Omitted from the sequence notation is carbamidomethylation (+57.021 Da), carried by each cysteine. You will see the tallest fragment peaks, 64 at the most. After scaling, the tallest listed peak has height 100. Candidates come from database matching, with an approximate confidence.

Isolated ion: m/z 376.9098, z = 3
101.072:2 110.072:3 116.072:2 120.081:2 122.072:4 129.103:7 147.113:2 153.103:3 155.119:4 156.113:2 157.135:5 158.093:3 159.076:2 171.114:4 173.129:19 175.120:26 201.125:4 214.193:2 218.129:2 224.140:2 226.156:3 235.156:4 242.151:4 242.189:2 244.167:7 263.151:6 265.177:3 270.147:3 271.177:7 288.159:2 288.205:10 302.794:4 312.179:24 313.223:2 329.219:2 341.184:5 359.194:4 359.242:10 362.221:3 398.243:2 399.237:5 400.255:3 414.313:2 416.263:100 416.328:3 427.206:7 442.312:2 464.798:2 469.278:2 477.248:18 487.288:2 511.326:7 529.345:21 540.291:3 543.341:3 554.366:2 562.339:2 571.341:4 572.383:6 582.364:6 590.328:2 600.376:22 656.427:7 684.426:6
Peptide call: KLSLSALGAIR 99%
Molecular formula: C50H93N15O14
Error: +4.4 ppm
Intensity explained: 62%
Cleavages seen: 7 of 10
Fragment assignments:
mz,ion
158.09,y1-NH3
159.08,int SA
171.11,int LG
173.13,int LS-CO
175.12,y1
201.13,int LS
214.19,a2
242.15,int ALG
242.19,b2
265.18,y5^2
270.15,int SLS-H2O
271.18,y2-NH3
288.16,int SLS
288.21,y2
329.22,b3
359.19,int SLSA
359.24,y3
399.24,y4-NH3
416.26,y4
511.33,b5-H2O
529.35,y5
572.38,a6
582.36,b6-H2O
600.38,b6

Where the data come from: Species listed for the study: Mus musculus and Rattus norvegicus. Enzyme: trypsin. Fragmentation: HCD.